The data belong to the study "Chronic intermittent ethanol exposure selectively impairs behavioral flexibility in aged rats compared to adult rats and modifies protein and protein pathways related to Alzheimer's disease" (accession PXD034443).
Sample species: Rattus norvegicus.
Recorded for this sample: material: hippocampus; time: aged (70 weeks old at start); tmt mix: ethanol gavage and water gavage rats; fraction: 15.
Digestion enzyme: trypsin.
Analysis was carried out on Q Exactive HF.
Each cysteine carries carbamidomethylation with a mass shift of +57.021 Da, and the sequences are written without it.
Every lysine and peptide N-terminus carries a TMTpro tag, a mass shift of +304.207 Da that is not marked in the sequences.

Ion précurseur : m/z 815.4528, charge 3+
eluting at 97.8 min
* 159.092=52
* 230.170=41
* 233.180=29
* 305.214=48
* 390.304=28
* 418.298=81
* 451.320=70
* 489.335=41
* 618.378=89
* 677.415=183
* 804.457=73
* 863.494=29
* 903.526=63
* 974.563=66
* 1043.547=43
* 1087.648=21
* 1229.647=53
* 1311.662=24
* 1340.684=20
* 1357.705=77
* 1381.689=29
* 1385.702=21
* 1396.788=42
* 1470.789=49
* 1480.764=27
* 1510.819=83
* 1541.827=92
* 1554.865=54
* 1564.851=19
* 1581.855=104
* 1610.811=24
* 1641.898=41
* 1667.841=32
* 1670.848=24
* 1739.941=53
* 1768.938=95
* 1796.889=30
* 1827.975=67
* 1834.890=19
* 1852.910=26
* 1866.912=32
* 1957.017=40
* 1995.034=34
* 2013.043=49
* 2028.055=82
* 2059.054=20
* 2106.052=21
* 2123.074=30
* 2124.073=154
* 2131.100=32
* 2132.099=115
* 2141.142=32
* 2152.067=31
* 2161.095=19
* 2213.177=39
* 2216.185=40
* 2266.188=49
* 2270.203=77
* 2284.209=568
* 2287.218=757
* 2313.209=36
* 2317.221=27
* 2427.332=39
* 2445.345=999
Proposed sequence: not identified
Measured neutral mass: 2443.337 Da